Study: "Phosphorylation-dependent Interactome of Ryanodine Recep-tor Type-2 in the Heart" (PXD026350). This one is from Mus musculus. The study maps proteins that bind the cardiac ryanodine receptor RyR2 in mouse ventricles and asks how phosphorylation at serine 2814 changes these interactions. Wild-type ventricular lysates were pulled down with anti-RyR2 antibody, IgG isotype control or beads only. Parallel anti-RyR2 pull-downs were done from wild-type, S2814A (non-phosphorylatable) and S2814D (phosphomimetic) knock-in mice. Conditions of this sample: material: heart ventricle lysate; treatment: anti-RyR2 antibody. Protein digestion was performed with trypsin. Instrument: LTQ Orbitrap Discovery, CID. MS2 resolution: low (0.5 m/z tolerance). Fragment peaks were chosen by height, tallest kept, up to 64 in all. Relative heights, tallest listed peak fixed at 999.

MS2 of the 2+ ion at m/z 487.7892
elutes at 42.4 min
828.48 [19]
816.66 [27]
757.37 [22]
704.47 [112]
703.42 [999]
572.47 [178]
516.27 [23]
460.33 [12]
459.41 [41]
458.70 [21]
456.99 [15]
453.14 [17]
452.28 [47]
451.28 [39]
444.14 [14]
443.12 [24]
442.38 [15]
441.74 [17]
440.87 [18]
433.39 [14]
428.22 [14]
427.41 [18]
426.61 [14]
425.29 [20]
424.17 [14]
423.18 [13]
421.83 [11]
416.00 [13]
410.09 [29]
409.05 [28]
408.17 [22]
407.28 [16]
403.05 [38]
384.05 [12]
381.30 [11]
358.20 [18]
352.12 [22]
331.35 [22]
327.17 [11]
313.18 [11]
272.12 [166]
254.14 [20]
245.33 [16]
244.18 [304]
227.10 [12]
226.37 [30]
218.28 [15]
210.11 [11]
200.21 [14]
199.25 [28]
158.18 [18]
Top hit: [+57.0215]-TLMLQIAK
Estimated probability: 80%
Fragment assignments: 703.42 -> y6, 244.18 -> a2, 572.47 -> y5, 272.12 -> b2, 704.47 -> y6 isotope, 459.41 -> y4, 403.05 -> b3, 409.05 -> y7^2+, 816.66 -> y7, 516.27 -> b4, 331.35 -> y3, 757.37 -> b6, 254.14 -> b2-H2O, 460.33 -> y4 isotope